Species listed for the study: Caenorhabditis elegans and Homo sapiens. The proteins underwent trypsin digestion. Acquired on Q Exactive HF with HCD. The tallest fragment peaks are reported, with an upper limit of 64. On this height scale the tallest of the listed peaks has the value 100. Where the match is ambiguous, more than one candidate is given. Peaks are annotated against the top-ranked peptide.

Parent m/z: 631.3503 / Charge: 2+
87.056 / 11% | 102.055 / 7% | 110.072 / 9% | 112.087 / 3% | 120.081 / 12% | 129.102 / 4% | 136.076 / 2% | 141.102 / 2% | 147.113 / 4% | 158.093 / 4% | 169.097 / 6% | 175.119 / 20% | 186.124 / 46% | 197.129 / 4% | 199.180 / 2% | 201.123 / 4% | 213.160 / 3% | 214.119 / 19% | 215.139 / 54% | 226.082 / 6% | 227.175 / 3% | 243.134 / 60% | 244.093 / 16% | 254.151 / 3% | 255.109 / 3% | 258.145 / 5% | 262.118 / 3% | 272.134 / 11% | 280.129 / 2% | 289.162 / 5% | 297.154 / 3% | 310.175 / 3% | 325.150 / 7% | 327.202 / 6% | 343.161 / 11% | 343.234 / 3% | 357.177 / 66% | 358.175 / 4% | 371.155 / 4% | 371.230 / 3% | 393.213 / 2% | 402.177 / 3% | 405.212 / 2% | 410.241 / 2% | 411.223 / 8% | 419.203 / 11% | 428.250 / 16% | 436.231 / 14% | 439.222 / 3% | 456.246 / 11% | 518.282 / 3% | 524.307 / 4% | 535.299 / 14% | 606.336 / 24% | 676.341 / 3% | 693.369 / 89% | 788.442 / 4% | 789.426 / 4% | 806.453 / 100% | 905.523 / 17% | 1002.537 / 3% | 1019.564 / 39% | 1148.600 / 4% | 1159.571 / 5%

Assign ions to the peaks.
y1: 175.119
y2: 289.162
y3: 436.231
y4: 535.299
y5: 606.336
y6: 693.369
y7: 806.453
y8: 905.523
y9: 1019.564
y10: 1148.600
b2: 243.134
b3: 357.177
b4: 456.246
y1-NH3: 158.093
y2-NH3: 272.134
y3-NH3: 419.203
y6-NH3: 676.341
y7-H2O: 788.442
y7-NH3: 789.426
y9-NH3: 1002.537
b4-NH3: 439.222
a2: 215.139
a4: 428.250
internal-NV-CO: 186.124
internal-LS: 201.123
internal-VL: 213.160
internal-NV: 214.119
internal-EN-H2O: 226.082
internal-EN: 244.093
internal-SAV: 258.145
internal-FN: 262.118
internal-ENV-H2O: 325.150
internal-NVL: 327.202
internal-ENV: 343.161
internal-VLSA: 371.230
internal-SAVF: 405.212
immonium N: 87.056
immonium E: 102.055
immonium R-NH3: 112.087
immonium F: 120.081

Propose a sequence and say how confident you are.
{"LENVLSAVFNR": "99%"}

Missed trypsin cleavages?
There are none.

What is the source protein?
Importin N-terminal domain-containing protein (imb-3, Q9N5V3, Caenorhabditis elegans), residues 486 to 496.